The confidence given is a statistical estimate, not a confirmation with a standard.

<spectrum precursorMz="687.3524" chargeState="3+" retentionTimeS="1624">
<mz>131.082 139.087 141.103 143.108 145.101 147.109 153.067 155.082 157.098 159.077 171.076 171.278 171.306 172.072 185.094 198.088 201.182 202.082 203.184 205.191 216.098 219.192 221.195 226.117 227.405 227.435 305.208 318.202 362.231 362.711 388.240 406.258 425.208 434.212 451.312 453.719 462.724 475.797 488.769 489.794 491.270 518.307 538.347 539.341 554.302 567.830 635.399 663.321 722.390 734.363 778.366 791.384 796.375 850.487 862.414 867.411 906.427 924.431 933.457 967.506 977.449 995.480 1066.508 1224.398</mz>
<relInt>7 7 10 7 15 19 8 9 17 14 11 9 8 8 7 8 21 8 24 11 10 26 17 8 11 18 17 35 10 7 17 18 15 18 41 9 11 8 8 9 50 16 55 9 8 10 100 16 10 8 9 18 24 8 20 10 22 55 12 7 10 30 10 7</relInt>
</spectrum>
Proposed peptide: [iTRAQ8plex]-TW[Dioxidation]GDAGAASGGGTPSK[iTRAQ8plex]
Estimated confidence: very likely
Next best: -
Modified residues: an iTRAQ 8-plex tag on the N-terminus, dioxidation on W2 and an iTRAQ 8-plex tag on K16; Elemental formula: C73[13C]14H138N24[15N]2O31; Calculated monoisotopic mass: 2059.0432 Da; Intensity explained: 43%; Backbone bonds with an ion: 9 of 15
Labelled peaks: 635.399 is y3; 924.431 is b6; 538.347 is y2; 451.312 is y1; 318.202 is y3^2; 796.375 is b4; 906.427 is b6-H2O; 406.258 is b1; 159.077 is internal-AS; 977.449 is b7-H2O; 216.098 is internal-ASG; 867.411 is b5; 1066.508 is b8; 778.366 is b4-H2O; 850.487 is y6; 198.088 is internal-ASG-H2O; 202.082 is internal-SGG; 172.072 is internal-GGG; 488.769 is y8-H2O^2; 131.082 is internal-AS-CO

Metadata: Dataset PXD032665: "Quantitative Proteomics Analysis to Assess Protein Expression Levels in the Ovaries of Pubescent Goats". This sample is of Capra hircus origin. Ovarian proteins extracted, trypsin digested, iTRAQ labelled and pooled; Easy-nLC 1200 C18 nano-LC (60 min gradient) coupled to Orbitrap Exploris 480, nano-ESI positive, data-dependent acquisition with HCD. Recorded for this sample: strain: Anhui white goat; material: ovary; itraq mix: prepubertal and pubertal ovaries. The peptides come from proteins digested with trypsin.